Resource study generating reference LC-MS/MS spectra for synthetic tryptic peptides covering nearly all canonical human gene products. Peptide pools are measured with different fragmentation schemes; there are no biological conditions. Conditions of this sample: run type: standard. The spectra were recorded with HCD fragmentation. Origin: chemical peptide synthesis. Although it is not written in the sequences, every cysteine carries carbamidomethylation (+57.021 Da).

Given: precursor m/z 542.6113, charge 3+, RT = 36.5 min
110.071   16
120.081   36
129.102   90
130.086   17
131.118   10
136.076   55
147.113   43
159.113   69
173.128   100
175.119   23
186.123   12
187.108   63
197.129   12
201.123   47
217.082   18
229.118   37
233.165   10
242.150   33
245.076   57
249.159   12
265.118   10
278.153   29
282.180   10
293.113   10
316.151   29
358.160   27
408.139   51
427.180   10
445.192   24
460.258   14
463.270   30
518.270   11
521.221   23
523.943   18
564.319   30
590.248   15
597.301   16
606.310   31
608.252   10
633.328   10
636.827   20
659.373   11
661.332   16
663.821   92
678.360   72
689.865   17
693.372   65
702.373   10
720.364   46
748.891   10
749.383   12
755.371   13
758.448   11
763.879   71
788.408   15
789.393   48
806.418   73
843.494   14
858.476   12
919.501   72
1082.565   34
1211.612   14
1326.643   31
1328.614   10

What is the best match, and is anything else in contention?
VSIDEYLQNTGKMK
Chance of being right: 0.99
Next best: -

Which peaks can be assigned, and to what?
  147.11 y1
  278.15 y2
  463.27 y4
  564.32 y5
  678.36 y6
  806.42 y7
  919.50 y8
  460.26 y8++
  1082.57 y9
  1211.61 y10
  606.31 y10++
  1326.64 y11
  663.82 y11++
  720.36 y12++
  763.88 y13++
  187.11 b2
  129.10 y1-H2O
  130.09 y1-NH3
  661.33 y6-NH3
  788.41 y7-H2O
  789.39 y7-NH3
  597.30 y10-H2O++
  755.37 y13-NH3++
  282.18 b3-H2O
  159.11 a2
  173.13 int. SI-CO
  186.12 int. GK
  201.12 int. SI
  217.08 int. DE-CO
  229.12 int. ID
  242.15 int. LQ
  245.08 int. DE
  265.12 int. EY-CO
  293.11 int. EY
  316.15 int. SID
  358.16 int. IDE
  408.14 int. DEY
  445.19 int. SIDE
  521.22 int. IDEY
  136.08 Y immonium

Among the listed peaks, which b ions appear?
b2.